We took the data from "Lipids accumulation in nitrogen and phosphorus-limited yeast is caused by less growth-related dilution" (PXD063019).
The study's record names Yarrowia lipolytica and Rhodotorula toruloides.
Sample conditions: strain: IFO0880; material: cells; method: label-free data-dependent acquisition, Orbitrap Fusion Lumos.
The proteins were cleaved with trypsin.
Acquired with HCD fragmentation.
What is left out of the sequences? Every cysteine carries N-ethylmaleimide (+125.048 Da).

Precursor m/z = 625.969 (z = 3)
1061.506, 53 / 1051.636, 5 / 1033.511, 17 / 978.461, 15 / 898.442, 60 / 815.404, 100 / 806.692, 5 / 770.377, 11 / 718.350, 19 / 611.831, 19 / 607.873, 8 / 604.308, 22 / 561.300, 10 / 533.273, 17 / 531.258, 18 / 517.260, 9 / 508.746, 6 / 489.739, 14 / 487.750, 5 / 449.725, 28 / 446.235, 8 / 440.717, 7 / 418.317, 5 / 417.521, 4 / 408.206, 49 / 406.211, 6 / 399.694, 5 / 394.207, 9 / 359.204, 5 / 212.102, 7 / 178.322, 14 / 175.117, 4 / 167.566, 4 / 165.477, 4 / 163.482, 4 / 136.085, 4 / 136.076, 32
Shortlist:
1) SPSRPSSAQYPNASSPSR, 99%
Chemical formula: C77H122N26O29
Monoisotopic mass: 1874.8871 Da
Share of listed intensity explained: 80%
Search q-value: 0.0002
Organism: Rhodotorula toruloides
Peak identities: [(815.404, "y8"), (898.442, "b9"), (1061.506, "b10"), (408.206, "y8^2+"), (136.076, "imm(Y)"), (449.725, "b9^2+"), (604.308, "y6"), (718.350, "y7"), (531.258, "b10^2+"), (1033.511, "a10"), (533.273, "y5"), (978.461, "y9"), (489.739, "y9^2+"), (770.377, "b8"), (446.235, "y4"), (440.717, "b9-H2O^2+"), (212.102, "int PN"), (359.204, "y3"), (399.694, "y8-NH3^2+"), (175.117, "y1")]